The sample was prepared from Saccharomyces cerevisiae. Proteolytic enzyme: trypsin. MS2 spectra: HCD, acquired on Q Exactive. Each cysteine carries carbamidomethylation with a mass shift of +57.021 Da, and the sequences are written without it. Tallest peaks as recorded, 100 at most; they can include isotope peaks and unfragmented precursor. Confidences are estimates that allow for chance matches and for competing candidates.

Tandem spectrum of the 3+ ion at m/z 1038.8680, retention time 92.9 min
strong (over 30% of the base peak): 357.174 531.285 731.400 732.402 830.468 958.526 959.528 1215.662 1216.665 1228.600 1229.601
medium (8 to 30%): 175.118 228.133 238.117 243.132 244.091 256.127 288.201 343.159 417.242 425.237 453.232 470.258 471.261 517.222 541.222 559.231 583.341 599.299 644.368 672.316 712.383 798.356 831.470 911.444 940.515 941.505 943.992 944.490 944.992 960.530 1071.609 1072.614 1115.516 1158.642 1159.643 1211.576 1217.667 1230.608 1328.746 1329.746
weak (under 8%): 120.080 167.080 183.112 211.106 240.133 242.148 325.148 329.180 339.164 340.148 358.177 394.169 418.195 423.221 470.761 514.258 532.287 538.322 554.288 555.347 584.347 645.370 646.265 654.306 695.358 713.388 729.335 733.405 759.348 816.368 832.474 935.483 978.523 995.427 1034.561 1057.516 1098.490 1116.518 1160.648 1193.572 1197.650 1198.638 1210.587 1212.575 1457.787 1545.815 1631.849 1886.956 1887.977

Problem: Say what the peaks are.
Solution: 175.118 (y1 +R), 288.201 (y2 +L), 417.242 (y3 +E), 531.285 (y4 +N), 644.368 (y5 +I), 731.400 (y6 +S), 830.468 (y7 +V), 958.526 (y8 +Q), 1071.609 (y9 +I), 1158.642 (y10 +S), 1215.662 (y11 +G), 1328.746 (y12 +L), 1457.787 (y13 +E), 1631.849 (y15 +SS), 1886.956 (y18 +PSA), 943.992 (y18(2+)), 228.133 (b2 +LN), 357.174 (b3 +E), 470.258 (b4 +L), 583.341 (b5 +L), 712.383 (b6 +E), 1115.516 (b10), 1228.600 (b11 +L), 514.258 (y4-NH3), 940.515 (y8-H2O), 941.505 (y8-NH3), 1197.650 (y11-H2O), 1198.638 (y11-NH3), 935.483 (y18-NH3(2+)), 1193.572 (y23-NH3(2+)), 211.106 (b2-NH3), 339.164 (b3-H2O), 340.148 (b3-NH3), 453.232 (b4-NH3), 695.358 (b6-NH3), 1098.490 (b10-NH3), 1210.587 (b11-H2O), 1211.576 (b11-NH3), 329.180 (a3), 555.347 (a5), 238.117 (int. PSA-H2O), 242.148 (int. IQ), 243.132 (int. EL), 244.091 (int. NE), 256.127 (int. PSA), 343.159 (int. DNL), 559.231 (int. PSASSE), 358.177 (b3 iso1), 471.261 (b4 iso1), 532.287 (y4 iso1), 584.347 (b5 iso1), 645.370 (y5 iso1), 713.388 (b6 iso1), 732.402 (y6 iso1), 733.405 (y6 iso2), 831.470 (y7 iso1), 832.474 (y7 iso2), 944.490 (y18(2+) iso1), 944.992 (y18(2+) iso2), 959.528 (y8 iso1), 960.530 (y8 iso2), 1072.614 (y9 iso1), 1116.518 (b10 iso1), 1159.643 (y10 iso1), 1160.648 (y10 iso2), 1212.575 (b11-NH3 iso1), 1216.665 (y11 iso1), 1217.667 (y11 iso2), 1229.601 (b11 iso1), 1230.608 (b11 iso2), 1329.746 (y12 iso1)

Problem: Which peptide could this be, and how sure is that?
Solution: LNELLESSDNLPSASSELGSIQVSINELR (prob. 99%)